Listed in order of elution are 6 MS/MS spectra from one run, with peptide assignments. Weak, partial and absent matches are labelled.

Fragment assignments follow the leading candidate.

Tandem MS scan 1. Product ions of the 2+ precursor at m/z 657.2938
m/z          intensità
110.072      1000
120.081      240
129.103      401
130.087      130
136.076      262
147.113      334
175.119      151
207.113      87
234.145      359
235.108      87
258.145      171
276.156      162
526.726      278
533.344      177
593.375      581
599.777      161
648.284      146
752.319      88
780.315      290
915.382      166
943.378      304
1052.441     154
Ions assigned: none made
Best candidate: not identified

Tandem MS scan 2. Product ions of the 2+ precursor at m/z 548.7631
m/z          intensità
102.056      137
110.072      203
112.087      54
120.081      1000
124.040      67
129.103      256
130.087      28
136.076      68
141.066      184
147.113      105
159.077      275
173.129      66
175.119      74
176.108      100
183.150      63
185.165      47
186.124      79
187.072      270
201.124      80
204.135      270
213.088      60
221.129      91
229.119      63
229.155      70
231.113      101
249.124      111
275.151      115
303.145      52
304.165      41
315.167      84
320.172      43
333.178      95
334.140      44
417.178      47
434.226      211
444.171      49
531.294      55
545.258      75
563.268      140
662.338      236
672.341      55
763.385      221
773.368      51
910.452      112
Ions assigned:
m/z 120.081: Imm-F
m/z 159.077: a2+
m/z 187.072: b2+
m/z 204.135: y2+
m/z 129.103: y1-H2O+
m/z 662.338: y6+
m/z 763.385: y7+
m/z 434.226: y4+
m/z 563.268: y5+
m/z 102.056: Imm-E
m/z 910.452: y8+
m/z 249.124: int FT
m/z 147.113: y1+
m/z 231.113: int FT-H2O
m/z 333.178: y3+
m/z 221.129: int FT-CO
m/z 315.167: y3-H2O+
m/z 201.124: int TV
m/z 186.124: y2-H2O+
m/z 545.258: y5-H2O+
m/z 173.129: int TV-CO
m/z 229.119: int VE
m/z 417.178: b4-H2O+
m/z 334.140: b3+
m/z 130.087: y1-NH3+
Best candidate: GEFTVETEGK
Certainty: secure
Elemental formula: C47H73N11O19
Residues the ladder does not order: G1-E2

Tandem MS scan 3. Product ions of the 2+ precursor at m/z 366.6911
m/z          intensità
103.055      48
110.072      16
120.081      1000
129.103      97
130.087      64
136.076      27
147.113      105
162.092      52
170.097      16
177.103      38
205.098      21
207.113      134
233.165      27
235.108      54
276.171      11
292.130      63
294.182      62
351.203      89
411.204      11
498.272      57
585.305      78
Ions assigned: none made
Best candidate: unassigned

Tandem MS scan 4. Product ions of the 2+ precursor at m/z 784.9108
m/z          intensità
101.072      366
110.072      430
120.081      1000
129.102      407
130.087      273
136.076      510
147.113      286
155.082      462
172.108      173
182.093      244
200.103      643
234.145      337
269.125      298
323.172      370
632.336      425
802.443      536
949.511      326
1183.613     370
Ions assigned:
m/z 120.081: Imm-F
m/z 200.103: b2+
m/z 802.443: y9+
m/z 632.336: y7+
m/z 129.102: y1-H2O+
m/z 1183.613: y12+
m/z 101.072: a1+
m/z 234.145: y2+
m/z 949.511: y10+
m/z 269.125: b3-H2O+
m/z 147.113: y1+
m/z 130.087: y1-NH3+
m/z 182.093: b2-H2O+
m/z 172.108: a2+
Best candidate: QASVFSFGLGAQAASK
Certainty: probable
Elemental formula: C70H109N19O22
Protein: Collagen alpha-3(VI) chain (COL6A3, A0A5F5PTP6)
Protein positions: 477-492
Species: Equus caballus
Residues the ladder does not order: Q1-A2, S3-V4, F5-S6, G8-L9, G10-A14

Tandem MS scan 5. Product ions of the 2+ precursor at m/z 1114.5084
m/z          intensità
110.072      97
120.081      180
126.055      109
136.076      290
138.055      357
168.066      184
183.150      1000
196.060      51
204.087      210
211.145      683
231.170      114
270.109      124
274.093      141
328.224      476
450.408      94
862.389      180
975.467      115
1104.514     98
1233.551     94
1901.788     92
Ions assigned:
m/z 328.224: y3+
m/z 136.076: Imm-Y
m/z 862.389: b7+
m/z 120.081: Imm-F
m/z 270.109: int GDP
m/z 975.467: b8+
m/z 231.170: y2+
m/z 1104.514: b9+
m/z 110.072: Imm-H
m/z 1233.551: b10+
Best candidate: GNYYNLHIEESC(cam)TFGDPIV
Certainty: probable
Elemental formula: C99H142N24O33S
Protein: Cathepsin Z (CTSZ, A0A3Q2GZB6)
Protein positions: 284-302
Species: Equus caballus
Residues the ladder does not order: G1-H7, S11-D16, I18-V19

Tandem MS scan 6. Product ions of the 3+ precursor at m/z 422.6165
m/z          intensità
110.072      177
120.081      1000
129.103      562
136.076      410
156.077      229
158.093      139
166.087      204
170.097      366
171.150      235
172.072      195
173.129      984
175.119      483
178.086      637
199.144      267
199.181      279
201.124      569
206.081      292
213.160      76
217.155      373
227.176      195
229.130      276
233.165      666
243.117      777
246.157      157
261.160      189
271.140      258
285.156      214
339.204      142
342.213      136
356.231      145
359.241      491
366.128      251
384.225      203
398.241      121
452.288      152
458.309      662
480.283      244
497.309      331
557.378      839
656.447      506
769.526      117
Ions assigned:
m/z 557.378: y5+
m/z 458.309: y4+
m/z 656.447: y6+
m/z 359.241: y3+
m/z 175.119: y1+
m/z 497.309: b5+
m/z 199.181: a2+
m/z 229.130: y2-NH3+
m/z 271.140: int GNV
m/z 480.283: b5-NH3+
m/z 285.156: int LGN
m/z 384.225: int LGNV
m/z 227.176: b2+
m/z 246.157: y2+
m/z 158.093: y1-NH3+
m/z 342.213: y3-NH3+
m/z 398.241: b4+
m/z 769.526: y7+
Best candidate: LLGNVLVVVLAR
Certainty: secure
Elemental formula: C59H108N16O14
Residues the ladder does not order: G3-N4

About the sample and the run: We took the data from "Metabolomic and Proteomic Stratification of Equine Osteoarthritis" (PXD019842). Material from Equus caballus was analysed. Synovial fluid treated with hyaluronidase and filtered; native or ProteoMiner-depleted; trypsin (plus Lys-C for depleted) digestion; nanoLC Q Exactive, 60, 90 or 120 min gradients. Recorded for this sample: material: synovial fluid; extract: ProteoMiner depleted. Digestion was done with trypsin. The mass spectrometer used for acquisition was Q Exactive.